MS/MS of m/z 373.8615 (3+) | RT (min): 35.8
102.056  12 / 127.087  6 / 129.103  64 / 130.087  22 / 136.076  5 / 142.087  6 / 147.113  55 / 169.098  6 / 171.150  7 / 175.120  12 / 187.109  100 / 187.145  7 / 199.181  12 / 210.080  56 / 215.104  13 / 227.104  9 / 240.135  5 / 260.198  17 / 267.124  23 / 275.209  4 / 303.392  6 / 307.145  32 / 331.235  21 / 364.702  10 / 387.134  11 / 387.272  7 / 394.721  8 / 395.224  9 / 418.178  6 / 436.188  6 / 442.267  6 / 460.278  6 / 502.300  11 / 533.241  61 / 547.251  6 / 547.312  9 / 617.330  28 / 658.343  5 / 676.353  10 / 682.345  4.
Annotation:
129.103  y1-H2O
147.113  y1
130.087  y1-NH3
331.235  y3
260.198  y2
102.056  immonium E
676.353  y6
547.312  y5
442.267  y4-H2O
460.278  y4
658.343  y6-H2O
Peptide: NSNKESEALK 99%
Modifications: none; Formula: C45H78N14O19; Calculated monoisotopic mass: 1118.5568 Da; Mass error: +5.3 ppm; Matched intensity: 32%; Cleavages seen: 6 of 9; Protein: Probable cytochrome P450 12a4, mitochondrial (Cyp12a4, Q9VE00); Position in protein: 230-239; Organism: Drosophila melanogaster; Observed mass: 1118.563 Da

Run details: Biological source: Drosophila melanogaster. Digestion enzyme: trypsin. The technique used to fragment the peptides was HCD.